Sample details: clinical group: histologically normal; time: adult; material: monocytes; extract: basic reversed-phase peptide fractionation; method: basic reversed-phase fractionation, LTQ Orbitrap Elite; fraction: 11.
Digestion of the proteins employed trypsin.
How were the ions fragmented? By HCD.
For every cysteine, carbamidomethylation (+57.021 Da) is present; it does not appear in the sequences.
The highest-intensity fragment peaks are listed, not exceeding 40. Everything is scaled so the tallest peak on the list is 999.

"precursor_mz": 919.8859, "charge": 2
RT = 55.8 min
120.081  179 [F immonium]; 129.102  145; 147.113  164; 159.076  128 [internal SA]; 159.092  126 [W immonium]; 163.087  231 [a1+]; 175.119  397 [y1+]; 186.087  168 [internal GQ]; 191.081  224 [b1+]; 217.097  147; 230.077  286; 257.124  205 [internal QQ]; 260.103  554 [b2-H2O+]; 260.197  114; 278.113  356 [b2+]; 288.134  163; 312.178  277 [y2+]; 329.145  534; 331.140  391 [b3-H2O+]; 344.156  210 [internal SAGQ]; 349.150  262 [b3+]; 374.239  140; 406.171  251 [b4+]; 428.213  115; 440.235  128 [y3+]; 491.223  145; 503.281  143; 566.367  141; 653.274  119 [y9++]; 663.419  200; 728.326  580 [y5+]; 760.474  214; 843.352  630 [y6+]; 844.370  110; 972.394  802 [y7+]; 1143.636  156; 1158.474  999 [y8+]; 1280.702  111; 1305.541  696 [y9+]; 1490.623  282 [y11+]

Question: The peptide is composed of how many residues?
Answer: 14 residues long.

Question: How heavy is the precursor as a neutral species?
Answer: Taking the proton mass 1.00728 off the m/z and then multiplying by 2 gives 1837.757 Da.

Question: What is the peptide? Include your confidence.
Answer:
  (carb)-FSAGQFWEDCQQHR | firm, 99%

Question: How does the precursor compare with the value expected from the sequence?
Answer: Against the calculated m/z of 919.8868, the error is -1.0 ppm.

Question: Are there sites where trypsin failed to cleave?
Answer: Count: 0.